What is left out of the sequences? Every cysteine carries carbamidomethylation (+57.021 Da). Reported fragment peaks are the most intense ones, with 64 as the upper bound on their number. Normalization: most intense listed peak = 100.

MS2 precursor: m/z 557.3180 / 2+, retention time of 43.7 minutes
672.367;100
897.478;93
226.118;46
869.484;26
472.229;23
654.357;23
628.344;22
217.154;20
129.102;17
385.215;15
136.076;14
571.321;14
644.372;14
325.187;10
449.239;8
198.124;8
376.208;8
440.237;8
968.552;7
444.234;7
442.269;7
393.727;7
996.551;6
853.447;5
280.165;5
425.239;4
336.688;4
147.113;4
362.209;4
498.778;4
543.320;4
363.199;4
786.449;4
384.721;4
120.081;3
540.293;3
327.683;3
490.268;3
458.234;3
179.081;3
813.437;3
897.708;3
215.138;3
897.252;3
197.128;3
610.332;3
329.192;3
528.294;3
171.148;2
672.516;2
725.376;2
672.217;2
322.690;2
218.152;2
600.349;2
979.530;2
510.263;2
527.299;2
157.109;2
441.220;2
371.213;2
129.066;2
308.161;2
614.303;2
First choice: TARELTPQVV - 99%
PTMs: none
Molecular formula: C48H84N14O16
Calculated mass: 1112.6190 Da
Mass error: +2.2 ppm
Matched intensity: 72%
Bond coverage: 7 of 9
Protein match: Vinculin (VCL, P18206)
Taxon: Homo sapiens
Precursor neutral mass: 1112.621 Da
Order not fixed by the main ion series: T1-R3
Annotation: 197.128 LT-H2O internal, 198.124 PQ-CO internal, 215.138 LT internal, 217.154 y2, 226.118 PQ internal, 325.187 PQV internal, 327.683 b6-H2O++, 329.192 b3, 336.688 b6++, 376.208 b7-H2O++, 385.215 b7++, 425.239 y4-NH3, 440.237 b8-H2O++, 442.269 y4, 449.239 b8++, 458.234 b4, 490.268 b9-NH3++, 498.778 b9++, 543.320 y5, 571.321 b5, 644.372 a6, 654.357 b6-H2O, 672.367 b6, 869.484 a8, 897.478 b8, 968.552 a9, 979.530 b9-NH3, 996.551 b9

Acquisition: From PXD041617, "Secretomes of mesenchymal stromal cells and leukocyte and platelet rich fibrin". Taxonomy: Homo sapiens. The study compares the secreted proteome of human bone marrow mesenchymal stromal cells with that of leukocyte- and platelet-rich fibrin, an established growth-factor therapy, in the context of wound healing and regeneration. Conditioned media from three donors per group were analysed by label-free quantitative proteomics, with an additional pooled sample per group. The sample: material: L-PRF conditioned medium; extract: conditioned medium, 3 kDa ultrafiltration. Proteolysis: trypsin. Fragmentation was carried out by HCD, with LTQ Orbitrap Elite as the instrument.